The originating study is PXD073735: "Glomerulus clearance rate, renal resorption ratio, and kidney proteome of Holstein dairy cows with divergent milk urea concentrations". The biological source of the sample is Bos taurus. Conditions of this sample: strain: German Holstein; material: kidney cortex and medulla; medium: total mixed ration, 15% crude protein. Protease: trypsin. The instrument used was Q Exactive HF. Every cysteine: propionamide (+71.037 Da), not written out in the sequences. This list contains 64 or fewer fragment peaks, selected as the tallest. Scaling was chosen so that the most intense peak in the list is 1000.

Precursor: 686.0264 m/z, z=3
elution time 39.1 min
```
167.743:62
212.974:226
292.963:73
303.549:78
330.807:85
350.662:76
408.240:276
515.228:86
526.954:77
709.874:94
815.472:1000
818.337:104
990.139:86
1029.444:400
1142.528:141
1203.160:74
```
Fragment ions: y7 815.472, y7 2+ 408.240, b10 1029.444, b10 2+ 515.228, b11 1142.528
Proposed peptides:
1. (+27.99)-ATSGTKEDPNLVPSITNKR, very weak